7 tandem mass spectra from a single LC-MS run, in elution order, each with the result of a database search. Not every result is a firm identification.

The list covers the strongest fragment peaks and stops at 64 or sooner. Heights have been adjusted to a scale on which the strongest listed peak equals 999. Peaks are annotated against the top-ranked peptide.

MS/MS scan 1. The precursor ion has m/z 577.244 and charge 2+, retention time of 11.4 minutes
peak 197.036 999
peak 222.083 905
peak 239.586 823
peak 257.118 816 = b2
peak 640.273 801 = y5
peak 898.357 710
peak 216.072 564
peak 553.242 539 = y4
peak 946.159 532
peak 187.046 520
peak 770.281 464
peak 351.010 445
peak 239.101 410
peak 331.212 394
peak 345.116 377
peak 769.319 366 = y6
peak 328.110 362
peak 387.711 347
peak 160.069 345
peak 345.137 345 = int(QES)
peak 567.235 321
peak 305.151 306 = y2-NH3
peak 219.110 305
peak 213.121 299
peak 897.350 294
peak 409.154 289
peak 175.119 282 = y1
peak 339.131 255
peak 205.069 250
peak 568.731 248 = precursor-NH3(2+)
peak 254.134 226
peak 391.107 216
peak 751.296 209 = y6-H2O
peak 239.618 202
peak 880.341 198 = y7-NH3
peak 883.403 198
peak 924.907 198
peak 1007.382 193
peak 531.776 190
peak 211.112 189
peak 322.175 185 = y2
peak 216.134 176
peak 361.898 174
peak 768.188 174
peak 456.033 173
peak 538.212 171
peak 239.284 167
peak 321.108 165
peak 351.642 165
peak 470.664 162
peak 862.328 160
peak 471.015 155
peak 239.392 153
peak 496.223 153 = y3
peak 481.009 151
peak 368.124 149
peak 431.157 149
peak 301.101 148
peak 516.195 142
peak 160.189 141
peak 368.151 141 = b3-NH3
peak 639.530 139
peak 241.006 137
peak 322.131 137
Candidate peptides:
1. QQQESGC[+71.0371]FR (0.90)
Source protein: Alpha-2-macroglobulin-like protein 1 (A2ML4, A0A8V1A5K3)

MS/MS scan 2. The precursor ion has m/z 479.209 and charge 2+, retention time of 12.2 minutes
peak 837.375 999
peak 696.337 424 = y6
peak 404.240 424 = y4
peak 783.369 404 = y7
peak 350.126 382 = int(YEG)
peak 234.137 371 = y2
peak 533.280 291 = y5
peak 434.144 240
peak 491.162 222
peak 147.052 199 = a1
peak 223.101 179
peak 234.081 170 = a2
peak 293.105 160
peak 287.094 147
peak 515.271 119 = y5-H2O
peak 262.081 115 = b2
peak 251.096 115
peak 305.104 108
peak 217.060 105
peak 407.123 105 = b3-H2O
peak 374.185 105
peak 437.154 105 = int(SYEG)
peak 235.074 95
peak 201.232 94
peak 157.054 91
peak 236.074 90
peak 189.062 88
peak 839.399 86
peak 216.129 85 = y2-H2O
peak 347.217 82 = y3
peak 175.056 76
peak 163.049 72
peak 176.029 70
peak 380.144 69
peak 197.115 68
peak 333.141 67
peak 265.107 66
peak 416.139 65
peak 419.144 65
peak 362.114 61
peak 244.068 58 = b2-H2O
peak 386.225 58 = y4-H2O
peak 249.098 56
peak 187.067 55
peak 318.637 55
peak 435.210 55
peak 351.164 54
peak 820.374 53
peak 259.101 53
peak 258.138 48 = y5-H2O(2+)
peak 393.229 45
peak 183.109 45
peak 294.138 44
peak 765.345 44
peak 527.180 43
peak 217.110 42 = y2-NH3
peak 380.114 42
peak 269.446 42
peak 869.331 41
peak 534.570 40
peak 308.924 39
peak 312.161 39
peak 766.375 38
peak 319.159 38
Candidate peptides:
1. C[+71.0371]SYEGLSK (0.90)
Source protein: Albumin (ALB, P19121)

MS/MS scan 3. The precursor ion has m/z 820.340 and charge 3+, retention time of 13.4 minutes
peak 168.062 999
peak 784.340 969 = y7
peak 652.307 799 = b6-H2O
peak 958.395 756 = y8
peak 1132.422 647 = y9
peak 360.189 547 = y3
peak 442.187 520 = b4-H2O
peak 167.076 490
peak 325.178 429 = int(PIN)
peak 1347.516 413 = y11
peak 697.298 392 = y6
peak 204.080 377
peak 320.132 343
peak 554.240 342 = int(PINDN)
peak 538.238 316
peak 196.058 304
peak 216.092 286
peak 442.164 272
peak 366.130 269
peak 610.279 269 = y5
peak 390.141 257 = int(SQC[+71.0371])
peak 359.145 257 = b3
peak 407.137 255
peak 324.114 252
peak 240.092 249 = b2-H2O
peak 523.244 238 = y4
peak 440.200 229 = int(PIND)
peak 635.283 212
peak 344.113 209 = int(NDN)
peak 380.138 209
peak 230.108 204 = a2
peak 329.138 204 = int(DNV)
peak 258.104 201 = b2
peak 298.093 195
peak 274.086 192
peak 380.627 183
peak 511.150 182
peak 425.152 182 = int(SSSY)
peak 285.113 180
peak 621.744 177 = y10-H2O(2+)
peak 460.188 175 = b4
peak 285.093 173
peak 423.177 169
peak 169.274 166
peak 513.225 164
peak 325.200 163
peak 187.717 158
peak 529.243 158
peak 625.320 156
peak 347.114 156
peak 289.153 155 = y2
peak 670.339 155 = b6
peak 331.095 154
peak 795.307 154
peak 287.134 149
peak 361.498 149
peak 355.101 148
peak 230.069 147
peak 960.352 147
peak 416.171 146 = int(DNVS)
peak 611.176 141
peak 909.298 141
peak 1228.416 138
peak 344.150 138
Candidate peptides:
1. QETTPINDNVSQC[+71.0371]C[+71.0371]SSSYANR (0.90)
Source protein: Albumin (ALB, A0A8V0XJ14)

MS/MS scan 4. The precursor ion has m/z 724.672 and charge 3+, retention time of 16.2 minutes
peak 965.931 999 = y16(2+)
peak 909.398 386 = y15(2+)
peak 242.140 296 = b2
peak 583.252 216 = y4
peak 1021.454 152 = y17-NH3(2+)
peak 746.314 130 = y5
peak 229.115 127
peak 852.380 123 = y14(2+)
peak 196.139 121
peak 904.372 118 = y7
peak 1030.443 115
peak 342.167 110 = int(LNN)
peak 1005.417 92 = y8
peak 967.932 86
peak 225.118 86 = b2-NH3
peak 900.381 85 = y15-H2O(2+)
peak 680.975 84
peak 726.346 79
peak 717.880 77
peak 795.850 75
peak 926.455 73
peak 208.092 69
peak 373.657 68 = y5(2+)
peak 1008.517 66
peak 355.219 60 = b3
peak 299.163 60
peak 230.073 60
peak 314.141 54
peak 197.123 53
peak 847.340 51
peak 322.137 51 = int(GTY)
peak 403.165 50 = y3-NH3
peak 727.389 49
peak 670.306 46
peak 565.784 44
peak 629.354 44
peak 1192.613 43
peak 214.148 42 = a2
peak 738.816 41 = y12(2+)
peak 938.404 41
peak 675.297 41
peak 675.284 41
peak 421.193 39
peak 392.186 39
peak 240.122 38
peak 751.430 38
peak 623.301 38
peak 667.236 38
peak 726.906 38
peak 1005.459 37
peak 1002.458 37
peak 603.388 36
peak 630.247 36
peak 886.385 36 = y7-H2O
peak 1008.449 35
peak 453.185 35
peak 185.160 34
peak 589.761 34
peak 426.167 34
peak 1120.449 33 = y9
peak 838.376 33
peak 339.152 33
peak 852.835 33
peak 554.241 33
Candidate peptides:
1. LQLNNLRAEDTGTYYC[+71.0371]AR (0.90)

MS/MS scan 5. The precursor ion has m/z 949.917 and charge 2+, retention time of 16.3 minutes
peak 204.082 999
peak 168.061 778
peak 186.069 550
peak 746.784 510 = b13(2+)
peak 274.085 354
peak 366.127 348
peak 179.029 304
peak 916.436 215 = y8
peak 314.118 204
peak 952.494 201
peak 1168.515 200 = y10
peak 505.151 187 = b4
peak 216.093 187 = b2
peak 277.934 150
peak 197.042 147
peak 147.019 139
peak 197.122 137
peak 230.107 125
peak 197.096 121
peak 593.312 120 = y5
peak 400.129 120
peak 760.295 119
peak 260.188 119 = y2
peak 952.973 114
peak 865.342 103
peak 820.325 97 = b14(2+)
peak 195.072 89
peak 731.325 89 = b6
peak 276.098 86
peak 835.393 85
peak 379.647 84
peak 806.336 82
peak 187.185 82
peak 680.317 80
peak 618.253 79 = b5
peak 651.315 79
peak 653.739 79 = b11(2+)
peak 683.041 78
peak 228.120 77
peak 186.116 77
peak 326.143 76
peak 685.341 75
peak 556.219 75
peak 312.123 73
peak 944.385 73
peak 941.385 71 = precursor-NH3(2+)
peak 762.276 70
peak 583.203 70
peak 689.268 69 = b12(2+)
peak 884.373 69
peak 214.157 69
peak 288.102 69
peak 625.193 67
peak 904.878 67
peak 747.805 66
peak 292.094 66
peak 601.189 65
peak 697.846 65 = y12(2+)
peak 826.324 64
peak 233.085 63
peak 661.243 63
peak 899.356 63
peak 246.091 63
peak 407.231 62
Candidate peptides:
1. TNC[+71.0371]DLLHDHGEADFLK (0.90)
Source protein: Albumin (ALB, P19121)

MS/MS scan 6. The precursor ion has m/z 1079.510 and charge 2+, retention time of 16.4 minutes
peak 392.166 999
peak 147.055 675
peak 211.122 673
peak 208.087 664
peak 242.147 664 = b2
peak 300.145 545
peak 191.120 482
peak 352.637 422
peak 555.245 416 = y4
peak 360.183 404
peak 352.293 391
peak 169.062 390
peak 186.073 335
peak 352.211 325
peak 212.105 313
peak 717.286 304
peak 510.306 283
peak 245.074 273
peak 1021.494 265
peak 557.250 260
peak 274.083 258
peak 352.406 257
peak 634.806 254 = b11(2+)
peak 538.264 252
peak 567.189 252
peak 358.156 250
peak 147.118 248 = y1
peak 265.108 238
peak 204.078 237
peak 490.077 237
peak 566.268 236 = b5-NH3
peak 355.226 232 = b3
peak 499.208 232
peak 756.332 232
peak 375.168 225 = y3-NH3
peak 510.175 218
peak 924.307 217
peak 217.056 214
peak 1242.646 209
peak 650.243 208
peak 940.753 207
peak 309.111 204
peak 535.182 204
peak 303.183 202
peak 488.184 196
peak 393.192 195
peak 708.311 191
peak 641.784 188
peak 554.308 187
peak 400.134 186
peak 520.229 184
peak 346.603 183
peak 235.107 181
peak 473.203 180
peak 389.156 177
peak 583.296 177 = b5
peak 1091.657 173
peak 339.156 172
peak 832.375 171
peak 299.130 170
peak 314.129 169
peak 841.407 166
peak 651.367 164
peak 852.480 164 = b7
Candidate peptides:
1. LQLNNLRAEDTATYYC[+71.0371]AK (0.90)

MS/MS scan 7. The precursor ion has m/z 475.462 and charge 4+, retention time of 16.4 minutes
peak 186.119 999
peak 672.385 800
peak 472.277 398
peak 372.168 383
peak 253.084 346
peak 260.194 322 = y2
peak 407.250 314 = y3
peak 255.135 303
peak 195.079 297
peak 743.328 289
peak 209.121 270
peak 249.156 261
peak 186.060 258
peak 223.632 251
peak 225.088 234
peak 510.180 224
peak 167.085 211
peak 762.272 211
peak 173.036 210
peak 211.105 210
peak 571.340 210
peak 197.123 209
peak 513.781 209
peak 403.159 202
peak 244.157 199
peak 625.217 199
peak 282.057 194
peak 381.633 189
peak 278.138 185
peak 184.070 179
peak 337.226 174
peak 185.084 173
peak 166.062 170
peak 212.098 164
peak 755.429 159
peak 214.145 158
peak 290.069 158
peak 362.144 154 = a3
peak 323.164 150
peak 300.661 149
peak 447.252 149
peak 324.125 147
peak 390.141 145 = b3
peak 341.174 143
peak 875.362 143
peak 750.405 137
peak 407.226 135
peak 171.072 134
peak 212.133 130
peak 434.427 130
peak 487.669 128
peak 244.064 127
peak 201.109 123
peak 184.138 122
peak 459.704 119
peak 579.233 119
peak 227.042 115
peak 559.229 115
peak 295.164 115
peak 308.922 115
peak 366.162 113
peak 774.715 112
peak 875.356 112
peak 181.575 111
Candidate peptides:
1. TNC[+71.0371]DLLHDHGEADFLK (0.60)

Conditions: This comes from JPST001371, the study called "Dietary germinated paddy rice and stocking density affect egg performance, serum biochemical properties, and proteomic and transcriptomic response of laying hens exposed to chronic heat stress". Source species: Gallus gallus. Laying hens under chronic cyclic heat stress were raised at low or high stocking density and fed diets with 0, 74 or 148 g/kg germinated paddy rice in a 2 × 3 factorial design. Serum was sampled at 0, 7 and 14 weeks and analysed by shotgun proteomics to find proteins responding to density and diet. Conditions of this sample: strain: Hy-line Brown; material: serum; heat stress: chronic cyclic 27-35 °C; method: nanoLC-MS/MS Q-TOF positive mode. The proteins had been digested by trypsin.